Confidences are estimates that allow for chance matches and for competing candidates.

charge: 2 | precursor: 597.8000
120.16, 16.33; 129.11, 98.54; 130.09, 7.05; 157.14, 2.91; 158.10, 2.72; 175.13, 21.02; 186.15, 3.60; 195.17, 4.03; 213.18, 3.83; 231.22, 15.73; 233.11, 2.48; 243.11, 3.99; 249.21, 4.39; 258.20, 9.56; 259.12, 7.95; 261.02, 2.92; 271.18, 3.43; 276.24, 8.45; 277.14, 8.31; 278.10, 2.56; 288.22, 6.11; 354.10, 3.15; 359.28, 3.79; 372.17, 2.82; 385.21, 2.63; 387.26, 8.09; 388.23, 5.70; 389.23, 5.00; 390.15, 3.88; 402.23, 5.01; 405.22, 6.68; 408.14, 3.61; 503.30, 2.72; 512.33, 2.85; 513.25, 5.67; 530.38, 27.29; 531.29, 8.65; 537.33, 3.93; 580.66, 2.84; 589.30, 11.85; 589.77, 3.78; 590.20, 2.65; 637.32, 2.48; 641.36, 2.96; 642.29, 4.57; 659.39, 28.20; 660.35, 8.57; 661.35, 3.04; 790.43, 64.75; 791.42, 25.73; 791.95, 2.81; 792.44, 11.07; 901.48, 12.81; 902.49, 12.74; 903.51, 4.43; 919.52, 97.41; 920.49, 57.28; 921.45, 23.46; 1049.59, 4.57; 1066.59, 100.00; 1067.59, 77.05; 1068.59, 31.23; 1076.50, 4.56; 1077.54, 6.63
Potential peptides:
  KEFTMPGQTR - 0.75
  KEFMTPGQTR - 0.20
The peaks leave doubt about the order of one residue pair.
Observed mass: 1193.585 Da
Explained peaks under the best match: 1066.59 y9; 919.52 b8; 1067.59 y9 iso1; 790.43 y7; 920.49 b8 iso1; 175.13 y1; 120.16 F immonium; 901.48 b8-H2O; 258.20 b2; 276.24 y2; 387.26 b3-H2O or y3-NH3; 405.22 b3; 1049.59 y9-NH3; 157.14 y1-H2O; 637.32 b5

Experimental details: The material is from Chlamydomonas reinhardtii. Conditions of this sample: material: cells; genotype: expressing Venus-3xFLAG-tagged chloroplast protein; treatment: anti-FLAG affinity purification; medium: TP medium, air bubbling, 150 umol photons m-2 s-1 light; extract: FLAG pull-down eluate, in-gel tryptic digest. The protein sample was treated with trypsin for digestion. Acquired on Orbitrap Fusion Lumos. Low-resolution MS/MS; allow 0.5 m/z on fragment masses.